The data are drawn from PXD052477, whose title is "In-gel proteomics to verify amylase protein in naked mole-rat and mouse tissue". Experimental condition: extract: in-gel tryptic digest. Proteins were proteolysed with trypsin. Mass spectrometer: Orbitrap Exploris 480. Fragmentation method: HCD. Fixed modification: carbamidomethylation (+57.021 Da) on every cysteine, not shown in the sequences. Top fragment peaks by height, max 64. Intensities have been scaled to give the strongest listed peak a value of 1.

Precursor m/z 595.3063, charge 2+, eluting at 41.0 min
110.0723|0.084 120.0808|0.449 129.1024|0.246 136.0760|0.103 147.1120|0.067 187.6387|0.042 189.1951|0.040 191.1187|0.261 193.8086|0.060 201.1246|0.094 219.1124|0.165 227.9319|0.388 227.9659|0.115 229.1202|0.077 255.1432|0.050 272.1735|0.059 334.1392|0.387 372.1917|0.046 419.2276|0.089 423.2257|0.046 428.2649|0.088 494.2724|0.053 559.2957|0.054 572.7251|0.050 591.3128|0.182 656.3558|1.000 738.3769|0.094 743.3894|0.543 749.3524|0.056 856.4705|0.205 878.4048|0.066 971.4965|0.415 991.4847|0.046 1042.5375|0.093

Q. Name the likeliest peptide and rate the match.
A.
#1 FADLSPMGVPR (confidence 99%)

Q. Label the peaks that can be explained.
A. 120.0808 immonium F, 191.1187 a2, 201.1246 internal LS, 219.1124 b2, 229.1202 internal DL, 255.1432 y2-NH3, 272.1735 y2, 334.1392 b3, 372.1917 y7²⁺, 428.2649 y4, 559.2957 y5, 656.3558 y6, 743.3894 y7, 856.4705 y8, 971.4965 y9, 1042.5375 y10